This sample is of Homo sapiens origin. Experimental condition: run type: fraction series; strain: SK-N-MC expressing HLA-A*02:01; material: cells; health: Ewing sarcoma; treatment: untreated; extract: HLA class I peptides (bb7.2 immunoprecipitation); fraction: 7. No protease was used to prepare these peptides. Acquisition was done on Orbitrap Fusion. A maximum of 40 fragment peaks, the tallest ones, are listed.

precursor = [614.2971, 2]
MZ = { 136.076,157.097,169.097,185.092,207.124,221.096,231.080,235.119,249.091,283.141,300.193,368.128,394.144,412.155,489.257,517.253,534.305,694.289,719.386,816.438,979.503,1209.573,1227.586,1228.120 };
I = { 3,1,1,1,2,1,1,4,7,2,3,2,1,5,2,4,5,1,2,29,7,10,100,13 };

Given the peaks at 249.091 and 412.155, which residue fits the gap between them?
Gap 163.064: tyrosine (Y), residue mass 163.063.

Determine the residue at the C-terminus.
It is leucine or isoleucine (L/I).

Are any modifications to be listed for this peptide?
Yes, it carries oxidation on M1.

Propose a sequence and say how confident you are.
- M(+15.99)TYPGQPHPAL | firm

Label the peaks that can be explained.
136.076: immonium Y, 185.092: b2-CH4SO, 221.096: a2, 231.080: b2-H2O, 249.091: b2, 283.141: int(PGQ), 300.193: y3, 394.144: b3-H2O, 412.155: b3, 517.253: int(PGQPH), 534.305: y5, 694.289: b6, 719.386: y7, 816.438: y8, 979.503: y9, 1227.586: p